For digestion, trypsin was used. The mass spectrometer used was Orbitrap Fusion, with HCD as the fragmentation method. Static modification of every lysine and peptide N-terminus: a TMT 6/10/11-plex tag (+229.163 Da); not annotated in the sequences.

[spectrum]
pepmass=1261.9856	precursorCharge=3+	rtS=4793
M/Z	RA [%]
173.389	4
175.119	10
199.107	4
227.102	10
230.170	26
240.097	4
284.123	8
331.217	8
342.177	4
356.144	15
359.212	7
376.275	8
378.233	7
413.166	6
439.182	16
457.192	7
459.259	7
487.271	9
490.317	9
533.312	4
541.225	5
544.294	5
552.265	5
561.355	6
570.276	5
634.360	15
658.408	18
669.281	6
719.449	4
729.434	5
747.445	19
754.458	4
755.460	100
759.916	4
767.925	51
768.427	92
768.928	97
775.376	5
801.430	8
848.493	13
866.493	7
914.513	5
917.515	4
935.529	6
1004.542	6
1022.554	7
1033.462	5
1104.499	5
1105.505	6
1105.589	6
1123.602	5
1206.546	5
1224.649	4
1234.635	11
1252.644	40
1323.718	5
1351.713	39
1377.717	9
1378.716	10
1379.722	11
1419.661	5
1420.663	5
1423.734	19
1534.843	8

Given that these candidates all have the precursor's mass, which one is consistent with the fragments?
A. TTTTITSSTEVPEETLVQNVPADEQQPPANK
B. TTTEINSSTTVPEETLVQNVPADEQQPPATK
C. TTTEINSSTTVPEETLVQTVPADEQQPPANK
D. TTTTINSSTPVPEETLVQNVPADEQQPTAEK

Chosen: A (TTTTITSSTEVPEETLVQNVPADEQQPPANK). Matches (b and y ions) = 17 for A, 3 for B, 9 for C and 5 for D.

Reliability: confident, 99%
Ion assignments:
376.28,y1
490.32,y2
561.36,y3
658.41,y4
755.46,y5
378.23,y5++
1423.73,y11
331.22,b1
533.31,b3
634.36,b4
747.45,b5
848.49,b6
935.53,b7
1022.55,b8
1123.60,b9
1252.64,b10
1351.71,b11
866.49,y6-NH3
729.43,b5-H2O
917.52,b7-H2O
1004.54,b8-H2O
1105.59,b9-H2O
1234.64,b10-H2O
719.45,a5
1224.65,a10
1323.72,a11
199.11,int(PE-CO)
227.10,int(PE)
284.12,int(PAD)
342.18,int(VQN)
356.14,int(PEE)
413.17,int(PADE)
457.19,int(PEET)
541.23,int(PADEQ)
570.28,int(PEETL)
669.28,int(PADEQQ)
230.17,cleaved tag